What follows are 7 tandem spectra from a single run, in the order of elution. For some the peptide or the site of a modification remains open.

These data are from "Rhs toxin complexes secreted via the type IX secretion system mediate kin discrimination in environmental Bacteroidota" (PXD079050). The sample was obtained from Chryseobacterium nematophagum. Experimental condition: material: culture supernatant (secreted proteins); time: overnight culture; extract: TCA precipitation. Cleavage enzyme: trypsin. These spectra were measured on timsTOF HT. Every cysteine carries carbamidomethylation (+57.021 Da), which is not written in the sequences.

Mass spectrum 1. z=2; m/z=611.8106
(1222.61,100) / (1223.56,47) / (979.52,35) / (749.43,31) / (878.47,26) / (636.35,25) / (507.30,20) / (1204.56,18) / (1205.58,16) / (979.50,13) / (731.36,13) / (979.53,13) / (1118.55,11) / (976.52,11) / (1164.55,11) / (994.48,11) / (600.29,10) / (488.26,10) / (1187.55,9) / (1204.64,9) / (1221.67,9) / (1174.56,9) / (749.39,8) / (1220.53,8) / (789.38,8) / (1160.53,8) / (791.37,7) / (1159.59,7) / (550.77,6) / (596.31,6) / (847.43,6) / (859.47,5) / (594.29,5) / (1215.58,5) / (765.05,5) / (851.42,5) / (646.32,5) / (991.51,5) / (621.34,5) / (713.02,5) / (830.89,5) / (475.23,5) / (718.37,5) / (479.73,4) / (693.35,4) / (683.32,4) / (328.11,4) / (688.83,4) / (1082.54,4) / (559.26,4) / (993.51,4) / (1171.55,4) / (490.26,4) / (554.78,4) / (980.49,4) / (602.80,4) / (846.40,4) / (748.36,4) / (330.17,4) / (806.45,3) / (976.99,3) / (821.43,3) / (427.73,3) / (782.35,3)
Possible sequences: {"NETELEGFRK": "99%"}
Peak assignments:
(1222.61,100) "precursor" / (1223.56,47) "?" / (979.52,35) "y8" / (749.43,31) "y6" / (878.47,26) "y7" / (636.35,25) "y5" / (507.30,20) "y4" / (1204.56,18) "?" / (1205.58,16) "?" / (979.50,13) "?" / (731.36,13) "?" / (979.53,13) "?" / (1118.55,11) "?" / (976.52,11) "?" / (1164.55,11) "?" / (994.48,11) "?" / (600.29,10) "?" / (488.26,10) "?" / (1187.55,9) "?" / (1204.64,9) "?" / (1221.67,9) "?" / (1174.56,9) "?" / (749.39,8) "?" / (1220.53,8) "?" / (789.38,8) "?" / (1160.53,8) "?" / (791.37,7) "?" / (1159.59,7) "?" / (550.77,6) "?" / (596.31,6) "?" / (847.43,6) "?" / (859.47,5) "?" / (594.29,5) "?" / (1215.58,5) "?" / (765.05,5) "?" / (851.42,5) "?" / (646.32,5) "?" / (991.51,5) "?" / (621.34,5) "?" / (713.02,5) "?" / (830.89,5) "?" / (475.23,5) "?" / (718.37,5) "?" / (479.73,4) "?" / (693.35,4) "?" / (683.32,4) "?" / (328.11,4) "b3-NH3" / (688.83,4) "?" / (1082.54,4) "?" / (559.26,4) "?" / (993.51,4) "?" / (1171.55,4) "?" / (490.26,4) "y8++" / (554.78,4) "y9++" / (980.49,4) "?" / (602.80,4) "precursor-H2O++" / (846.40,4) "?" / (748.36,4) "?" / (330.17,4) "?" / (806.45,3) "?" / (976.99,3) "?" / (821.43,3) "?" / (427.73,3) "?" / (782.35,3) "?"

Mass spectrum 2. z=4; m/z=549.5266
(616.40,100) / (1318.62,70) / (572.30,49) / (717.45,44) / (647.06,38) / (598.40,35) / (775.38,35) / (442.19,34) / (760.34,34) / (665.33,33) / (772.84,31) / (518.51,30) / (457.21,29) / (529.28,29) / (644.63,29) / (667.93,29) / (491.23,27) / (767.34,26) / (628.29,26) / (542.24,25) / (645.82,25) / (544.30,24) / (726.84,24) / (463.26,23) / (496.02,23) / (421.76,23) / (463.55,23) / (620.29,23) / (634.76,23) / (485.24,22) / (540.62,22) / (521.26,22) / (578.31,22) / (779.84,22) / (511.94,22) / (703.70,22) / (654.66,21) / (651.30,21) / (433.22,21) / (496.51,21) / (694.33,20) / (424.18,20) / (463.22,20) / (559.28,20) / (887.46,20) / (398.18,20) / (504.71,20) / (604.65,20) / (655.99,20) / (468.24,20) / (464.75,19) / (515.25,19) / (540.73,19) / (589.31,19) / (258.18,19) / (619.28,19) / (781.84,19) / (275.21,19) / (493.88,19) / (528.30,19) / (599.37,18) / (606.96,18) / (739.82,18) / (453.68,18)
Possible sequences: {"SKENIFFHSNNCTEIVKK": "90%"}
Peak assignments:
(616.40,100) "y5" / (1318.62,70) "b11" / (572.30,49) "b5" / (717.45,44) "y6" / (647.06,38) "?" / (598.40,35) "y5-H2O" / (775.38,35) "?" / (442.19,34) "b4-NH3" / (760.34,34) "?" / (665.33,33) "y11++" / (772.84,31) "?" / (518.51,30) "?" / (457.21,29) "?" / (529.28,29) "?" / (644.63,29) "?" / (667.93,29) "?" / (491.23,27) "?" / (767.34,26) "?" / (628.29,26) "?" / (542.24,25) "?" / (645.82,25) "?" / (544.30,24) "?" / (726.84,24) "?" / (463.26,23) "?" / (496.02,23) "?" / (421.76,23) "?" / (463.55,23) "?" / (620.29,23) "?" / (634.76,23) "?" / (485.24,22) "?" / (540.62,22) "?" / (521.26,22) "?" / (578.31,22) "?" / (779.84,22) "?" / (511.94,22) "?" / (703.70,22) "?" / (654.66,21) "?" / (651.30,21) "b11-NH3++" / (433.22,21) "?" / (496.51,21) "?" / (694.33,20) "?" / (424.18,20) "?" / (463.22,20) "?" / (559.28,20) "?" / (887.46,20) "?" / (398.18,20) "?" / (504.71,20) "?" / (604.65,20) "?" / (655.99,20) "?" / (468.24,20) "?" / (464.75,19) "?" / (515.25,19) "?" / (540.73,19) "?" / (589.31,19) "?" / (258.18,19) "y2-NH3" / (619.28,19) "?" / (781.84,19) "b13-NH3++" / (275.21,19) "y2" / (493.88,19) "?" / (528.30,19) "?" / (599.37,18) "y5-NH3" / (606.96,18) "?" / (739.82,18) "b12++" / (453.68,18) "?"

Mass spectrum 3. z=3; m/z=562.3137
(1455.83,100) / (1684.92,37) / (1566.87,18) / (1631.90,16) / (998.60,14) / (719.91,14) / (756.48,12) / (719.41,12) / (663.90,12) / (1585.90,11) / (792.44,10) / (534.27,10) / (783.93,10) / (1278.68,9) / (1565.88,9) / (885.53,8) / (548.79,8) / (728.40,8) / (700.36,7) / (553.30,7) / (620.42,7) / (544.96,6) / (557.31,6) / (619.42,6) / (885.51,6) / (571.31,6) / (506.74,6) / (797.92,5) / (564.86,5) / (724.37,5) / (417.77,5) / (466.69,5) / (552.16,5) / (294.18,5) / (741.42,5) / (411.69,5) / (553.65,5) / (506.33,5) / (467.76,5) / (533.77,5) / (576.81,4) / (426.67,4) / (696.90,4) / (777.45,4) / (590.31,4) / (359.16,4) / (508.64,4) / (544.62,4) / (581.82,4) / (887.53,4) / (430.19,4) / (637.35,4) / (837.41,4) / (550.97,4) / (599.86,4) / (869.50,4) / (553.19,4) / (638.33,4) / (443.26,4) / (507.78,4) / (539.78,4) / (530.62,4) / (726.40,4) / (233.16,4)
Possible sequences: {"TQEAEKIEHLVLFK": "99%"}
Peak assignments:
(1455.83,100) "y12" / (1684.92,37) "precursor" / (1566.87,18) "y13-NH3" / (1631.90,16) "?" / (998.60,14) "y8" / (719.91,14) "y12-NH3++" / (756.48,12) "y6" / (719.41,12) "y12-H2O++" / (663.90,12) "y11++" / (1585.90,11) "?" / (792.44,10) "y13++" / (534.27,10) "?" / (783.93,10) "y13-NH3++" / (1278.68,9) "b11" / (1565.88,9) "y13-H2O" / (885.53,8) "?" / (548.79,8) "?" / (728.40,8) "y12++" / (700.36,7) "?" / (553.30,7) "?" / (620.42,7) "?" / (544.96,6) "?" / (557.31,6) "?" / (619.42,6) "y5" / (885.51,6) "y7" / (571.31,6) "?" / (506.74,6) "?" / (797.92,5) "?" / (564.86,5) "?" / (724.37,5) "?" / (417.77,5) "?" / (466.69,5) "?" / (552.16,5) "?" / (294.18,5) "y2" / (741.42,5) "?" / (411.69,5) "?" / (553.65,5) "?" / (506.33,5) "y4" / (467.76,5) "?" / (533.77,5) "b9++" / (576.81,4) "?" / (426.67,4) "?" / (696.90,4) "?" / (777.45,4) "?" / (590.31,4) "b10++" / (359.16,4) "b3" / (508.64,4) "?" / (544.62,4) "?" / (581.82,4) "?" / (887.53,4) "?" / (430.19,4) "b4" / (637.35,4) "?" / (837.41,4) "?" / (550.97,4) "?" / (599.86,4) "?" / (869.50,4) "?" / (553.19,4) "?" / (638.33,4) "?" / (443.26,4) "y7++" / (507.78,4) "?" / (539.78,4) "?" / (530.62,4) "?" / (726.40,4) "?" / (233.16,4) "?"

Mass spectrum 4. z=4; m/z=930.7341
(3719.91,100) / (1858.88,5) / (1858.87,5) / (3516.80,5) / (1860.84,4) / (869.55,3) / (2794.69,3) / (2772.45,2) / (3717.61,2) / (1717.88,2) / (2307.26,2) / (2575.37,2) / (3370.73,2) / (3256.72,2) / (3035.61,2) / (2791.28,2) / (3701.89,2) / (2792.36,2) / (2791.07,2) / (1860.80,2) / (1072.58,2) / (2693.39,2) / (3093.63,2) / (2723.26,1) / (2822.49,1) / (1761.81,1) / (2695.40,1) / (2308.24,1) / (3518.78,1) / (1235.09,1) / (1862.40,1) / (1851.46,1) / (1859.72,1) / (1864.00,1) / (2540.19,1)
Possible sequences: {"TTFDYGTIKPSSDGTRFFNVTNTGDKPLVLSNVK": "60%"}
Peak assignments:
(3719.91,100) "precursor" / (1858.88,5) "?" / (1858.87,5) "?" / (3516.80,5) "?" / (1860.84,4) "?" / (869.55,3) "y8" / (2794.69,3) "?" / (2772.45,2) "?" / (3717.61,2) "?" / (1717.88,2) "?" / (2307.26,2) "y21" / (2575.37,2) "?" / (3370.73,2) "y31" / (3256.72,2) "?" / (3035.61,2) "y28" / (2791.28,2) "?" / (3701.89,2) "?" / (2792.36,2) "?" / (2791.07,2) "?" / (1860.80,2) "?" / (1072.58,2) "?" / (2693.39,2) "y25" / (3093.63,2) "?" / (2723.26,1) "b25" / (2822.49,1) "?" / (1761.81,1) "?" / (2695.40,1) "?" / (2308.24,1) "?" / (3518.78,1) "?" / (1235.09,1) "?" / (1862.40,1) "?" / (1851.46,1) "?" / (1859.72,1) "?" / (1864.00,1) "?" / (2540.19,1) "?"

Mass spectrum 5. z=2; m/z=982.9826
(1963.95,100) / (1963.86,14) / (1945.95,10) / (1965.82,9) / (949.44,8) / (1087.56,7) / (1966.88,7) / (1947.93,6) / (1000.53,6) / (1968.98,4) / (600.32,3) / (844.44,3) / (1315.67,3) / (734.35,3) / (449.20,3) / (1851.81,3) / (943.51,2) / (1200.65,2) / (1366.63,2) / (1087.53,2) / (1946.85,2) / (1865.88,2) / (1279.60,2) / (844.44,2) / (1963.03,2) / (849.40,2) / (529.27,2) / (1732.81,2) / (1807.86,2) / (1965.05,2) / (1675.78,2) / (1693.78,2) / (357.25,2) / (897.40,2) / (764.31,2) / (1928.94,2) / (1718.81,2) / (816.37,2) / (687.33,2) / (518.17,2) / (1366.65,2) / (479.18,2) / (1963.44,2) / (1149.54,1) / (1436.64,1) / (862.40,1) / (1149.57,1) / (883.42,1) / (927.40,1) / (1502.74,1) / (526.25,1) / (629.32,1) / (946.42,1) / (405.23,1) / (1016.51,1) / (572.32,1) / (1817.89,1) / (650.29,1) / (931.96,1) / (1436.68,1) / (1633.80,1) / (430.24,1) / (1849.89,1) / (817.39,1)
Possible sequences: {"TGLWAASESISQEEAVMR": "90%"}
Peak assignments:
(1963.95,100) "?" / (1963.86,14) "?" / (1945.95,10) "?" / (1965.82,9) "?" / (949.44,8) "y8" / (1087.56,7) "?" / (1966.88,7) "?" / (1947.93,6) "?" / (1000.53,6) "?" / (1968.98,4) "?" / (600.32,3) "b6" / (844.44,3) "?" / (1315.67,3) "?" / (734.35,3) "y6" / (449.20,3) "?" / (1851.81,3) "?" / (943.51,2) "?" / (1200.65,2) "?" / (1366.63,2) "?" / (1087.53,2) "?" / (1946.85,2) "?" / (1865.88,2) "?" / (1279.60,2) "?" / (844.44,2) "?" / (1963.03,2) "?" / (849.40,2) "?" / (529.27,2) "b5" / (1732.81,2) "?" / (1807.86,2) "?" / (1965.05,2) "?" / (1675.78,2) "y15-H2O" / (1693.78,2) "y15" / (357.25,2) "?" / (897.40,2) "?" / (764.31,2) "?" / (1928.94,2) "?" / (1718.81,2) "?" / (816.37,2) "?" / (687.33,2) "b7" / (518.17,2) "?" / (1366.65,2) "?" / (479.18,2) "?" / (1963.44,2) "?" / (1149.54,1) "?" / (1436.64,1) "?" / (862.40,1) "y7" / (1149.57,1) "y10" / (883.42,1) "?" / (927.40,1) "?" / (1502.74,1) "?" / (526.25,1) "?" / (629.32,1) "?" / (946.42,1) "?" / (405.23,1) "y3" / (1016.51,1) "b10" / (572.32,1) "?" / (1817.89,1) "?" / (650.29,1) "?" / (931.96,1) "?" / (1436.68,1) "y13" / (1633.80,1) "?" / (430.24,1) "?" / (1849.89,1) "?" / (817.39,1) "?"

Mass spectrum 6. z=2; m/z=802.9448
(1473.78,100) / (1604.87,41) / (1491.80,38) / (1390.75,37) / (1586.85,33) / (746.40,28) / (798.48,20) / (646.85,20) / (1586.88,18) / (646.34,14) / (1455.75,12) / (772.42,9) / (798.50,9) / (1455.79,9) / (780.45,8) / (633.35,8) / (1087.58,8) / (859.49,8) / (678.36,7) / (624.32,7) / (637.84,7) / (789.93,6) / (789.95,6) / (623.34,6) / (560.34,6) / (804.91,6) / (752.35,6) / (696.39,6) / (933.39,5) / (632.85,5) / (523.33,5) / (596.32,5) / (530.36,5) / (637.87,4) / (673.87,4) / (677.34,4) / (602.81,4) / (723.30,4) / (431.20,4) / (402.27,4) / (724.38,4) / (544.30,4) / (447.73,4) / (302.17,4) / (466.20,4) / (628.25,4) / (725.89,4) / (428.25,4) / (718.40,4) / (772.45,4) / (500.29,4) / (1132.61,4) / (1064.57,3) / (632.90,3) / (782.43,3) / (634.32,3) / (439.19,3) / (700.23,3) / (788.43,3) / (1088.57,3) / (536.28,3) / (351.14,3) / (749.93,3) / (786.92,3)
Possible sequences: {"LFGSINNADLSAALAK": "90%"}
Peak assignments:
(1473.78,100) "y15-H2O" / (1604.87,41) "precursor" / (1491.80,38) "y15" / (1390.75,37) "?" / (1586.85,33) "?" / (746.40,28) "b7" / (798.48,20) "?" / (646.85,20) "?" / (1586.88,18) "?" / (646.34,14) "?" / (1455.75,12) "?" / (772.42,9) "?" / (798.50,9) "?" / (1455.79,9) "?" / (780.45,8) "?" / (633.35,8) "?" / (1087.58,8) "y11" / (859.49,8) "y9" / (678.36,7) "?" / (624.32,7) "?" / (637.84,7) "?" / (789.93,6) "?" / (789.95,6) "?" / (623.34,6) "?" / (560.34,6) "y6" / (804.91,6) "?" / (752.35,6) "?" / (696.39,6) "?" / (933.39,5) "?" / (632.85,5) "?" / (523.33,5) "?" / (596.32,5) "?" / (530.36,5) "?" / (637.87,4) "?" / (673.87,4) "?" / (677.34,4) "?" / (602.81,4) "?" / (723.30,4) "?" / (431.20,4) "?" / (402.27,4) "y4" / (724.38,4) "?" / (544.30,4) "?" / (447.73,4) "?" / (302.17,4) "?" / (466.20,4) "?" / (628.25,4) "?" / (725.89,4) "?" / (428.25,4) "?" / (718.40,4) "?" / (772.45,4) "?" / (500.29,4) "b5-H2O" / (1132.61,4) "?" / (1064.57,3) "?" / (632.90,3) "?" / (782.43,3) "?" / (634.32,3) "?" / (439.19,3) "?" / (700.23,3) "?" / (788.43,3) "?" / (1088.57,3) "?" / (536.28,3) "?" / (351.14,3) "?" / (749.93,3) "?" / (786.92,3) "?"

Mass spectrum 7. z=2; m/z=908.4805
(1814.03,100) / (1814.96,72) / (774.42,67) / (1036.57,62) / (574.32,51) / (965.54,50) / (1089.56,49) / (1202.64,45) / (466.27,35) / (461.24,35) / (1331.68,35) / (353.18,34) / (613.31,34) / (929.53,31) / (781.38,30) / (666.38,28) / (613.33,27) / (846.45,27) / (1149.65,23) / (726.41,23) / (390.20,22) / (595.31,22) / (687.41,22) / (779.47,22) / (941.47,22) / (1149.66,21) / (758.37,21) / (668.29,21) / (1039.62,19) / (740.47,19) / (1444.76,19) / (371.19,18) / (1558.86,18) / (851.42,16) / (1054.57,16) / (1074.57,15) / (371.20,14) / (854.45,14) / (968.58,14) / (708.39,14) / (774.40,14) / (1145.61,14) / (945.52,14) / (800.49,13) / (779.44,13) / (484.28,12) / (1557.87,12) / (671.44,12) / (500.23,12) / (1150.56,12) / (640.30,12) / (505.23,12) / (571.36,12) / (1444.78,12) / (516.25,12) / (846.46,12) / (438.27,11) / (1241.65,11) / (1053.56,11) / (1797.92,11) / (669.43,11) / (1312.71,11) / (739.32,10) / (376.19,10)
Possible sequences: {"EQLLEICELILAENK at M+1": "90%"}
Peak assignments:
(1814.03,100) "?" / (1814.96,72) "precursor" / (774.42,67) "?" / (1036.57,62) "?" / (574.32,51) "y5" / (965.54,50) "?" / (1089.56,49) "y9" / (1202.64,45) "y10" / (466.27,35) "b4-H2O" / (461.24,35) "y4" / (1331.68,35) "y11" / (353.18,34) "b3-H2O" / (613.31,34) "b5" / (929.53,31) "y8" / (781.38,30) "?" / (666.38,28) "?" / (613.33,27) "?" / (846.45,27) "?" / (1149.65,23) "?" / (726.41,23) "b6" / (390.20,22) "y3" / (595.31,22) "b5-H2O" / (687.41,22) "y6" / (779.47,22) "?" / (941.47,22) "?" / (1149.66,21) "?" / (758.37,21) "?" / (668.29,21) "?" / (1039.62,19) "?" / (740.47,19) "?" / (1444.76,19) "?" / (371.19,18) "b3" / (1558.86,18) "?" / (851.42,16) "?" / (1054.57,16) "?" / (1074.57,15) "?" / (371.20,14) "?" / (854.45,14) "?" / (968.58,14) "?" / (708.39,14) "b6-H2O" / (774.40,14) "?" / (1145.61,14) "?" / (945.52,14) "?" / (800.49,13) "y7" / (779.44,13) "y13++" / (484.28,12) "b4" / (1557.87,12) "y13" / (671.44,12) "?" / (500.23,12) "?" / (1150.56,12) "?" / (640.30,12) "?" / (505.23,12) "?" / (571.36,12) "?" / (1444.78,12) "y12" / (516.25,12) "LEIC internal" / (846.46,12) "?" / (438.27,11) "?" / (1241.65,11) "b10" / (1053.56,11) "?" / (1797.92,11) "?" / (669.43,11) "?" / (1312.71,11) "?" / (739.32,10) "?" / (376.19,10) "?"
Likely interfering peptide: VFEEYLAGELGSLVYK [z=2] - 376.19 = b3 | 505.23 = b4 | 666.38 = y6 | 668.29 = b5 | 779.47 = y7 | 781.38 = b6 | 965.54 = y9 | 1036.57 = y10 | 1149.66 = y11 | 1312.71 = y12